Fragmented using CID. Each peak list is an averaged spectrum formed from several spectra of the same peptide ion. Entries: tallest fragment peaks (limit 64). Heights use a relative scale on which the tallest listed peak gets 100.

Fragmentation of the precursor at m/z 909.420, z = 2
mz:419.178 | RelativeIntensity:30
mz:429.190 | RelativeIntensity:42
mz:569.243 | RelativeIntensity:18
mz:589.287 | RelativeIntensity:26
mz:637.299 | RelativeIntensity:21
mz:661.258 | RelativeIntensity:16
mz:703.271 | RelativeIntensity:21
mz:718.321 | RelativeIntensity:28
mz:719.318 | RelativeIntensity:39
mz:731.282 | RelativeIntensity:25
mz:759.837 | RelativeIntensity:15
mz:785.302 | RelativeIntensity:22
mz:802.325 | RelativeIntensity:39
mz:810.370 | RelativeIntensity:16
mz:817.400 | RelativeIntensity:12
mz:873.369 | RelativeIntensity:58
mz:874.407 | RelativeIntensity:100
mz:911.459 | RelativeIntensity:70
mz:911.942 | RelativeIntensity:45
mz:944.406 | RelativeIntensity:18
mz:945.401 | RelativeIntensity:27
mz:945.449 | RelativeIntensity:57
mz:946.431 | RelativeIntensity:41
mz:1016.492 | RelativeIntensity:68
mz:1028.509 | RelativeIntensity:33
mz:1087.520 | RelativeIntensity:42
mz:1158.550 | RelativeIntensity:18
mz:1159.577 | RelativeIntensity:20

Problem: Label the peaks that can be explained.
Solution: 419.18 [y_3], 589.29 [y_5], 718.32 [y_6], 817.40 [y_7], 874.41 [y_8], 945.45 [y_9], 1016.49 [y_10], 1087.52 [y_11], 1158.55 [y_12], 759.84 [y_15^2], 429.19 [b_4], 731.28 [b_7], 802.33 [b_8], 873.37 [b_9], 944.41 [b_10]

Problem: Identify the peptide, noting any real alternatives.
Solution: EAVEAC(cam)AAAAGVEAVDER 98%

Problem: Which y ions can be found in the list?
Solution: y3, y5, y6, y7, y8, y9, y10, y11, y12 and y15.